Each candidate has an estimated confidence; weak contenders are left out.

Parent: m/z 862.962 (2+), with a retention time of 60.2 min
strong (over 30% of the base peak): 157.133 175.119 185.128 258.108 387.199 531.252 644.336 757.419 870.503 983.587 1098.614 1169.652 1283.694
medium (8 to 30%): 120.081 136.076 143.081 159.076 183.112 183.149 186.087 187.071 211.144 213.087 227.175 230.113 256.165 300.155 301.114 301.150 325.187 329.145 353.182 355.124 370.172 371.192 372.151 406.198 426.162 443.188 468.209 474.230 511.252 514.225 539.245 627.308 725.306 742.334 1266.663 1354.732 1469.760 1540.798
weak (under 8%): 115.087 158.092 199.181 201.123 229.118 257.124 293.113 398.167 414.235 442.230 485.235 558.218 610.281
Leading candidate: IAADANADLLILGSPDR
Posterior probability: 99%
Mods: none
Calculated mass: 1723.9105 Da
Matched intensity: 87%
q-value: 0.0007
Ion assignments: [(115.087, "internal-AA-CO"), (143.081, "internal-AA"), (157.133, "a2"), (158.092, "y1-NH3"), (159.076, "internal-AD-CO"), (175.119, "y1"), (185.128, "b2"), (186.087, "internal-AN"), (187.071, "internal-AD"), (199.181, "internal-LL-CO"), (201.123, "internal-DL-CO"), (213.087, "internal-PD"), (227.175, "internal-LL"), (229.118, "internal-DL"), (256.165, "b3"), (257.124, "internal-ANA"), (258.108, "internal-AAD"), (300.155, "internal-ADL"), (301.114, "internal-DAN"), (329.145, "internal-AADA"), (353.182, "b4-H2O"), (370.172, "y3-NH3"), (371.192, "b4"), (372.151, "internal-ADAN"), (387.199, "y3"), (414.235, "a5"), (442.230, "b5"), (474.230, "y4"), (514.225, "y5-NH3"), (531.252, "y5"), (539.245, "b6-NH3"), (610.281, "b7-NH3"), (627.308, "b7"), (644.336, "y6"), (725.306, "b8-NH3"), (742.334, "b8"), (757.419, "y7"), (870.503, "y8"), (983.587, "y9"), (1098.614, "y10"), (1169.652, "y11"), (1266.663, "y12-NH3"), (1283.694, "y12"), (1354.732, "y13"), (1469.760, "y14"), (1540.798, "y15")]

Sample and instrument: Sample species: Synechococcus elongatus PCC 7942 = FACHB-805. Conditions of this sample: strain: PCC 7942; material: isolated thylakoid membranes; genotype: wild type; medium: BG11; treatment: growth light (40 µmol photons m-2 s-1); time: 14 days. Digestion enzyme: trypsin. For these measurements the instrument was Q Exactive.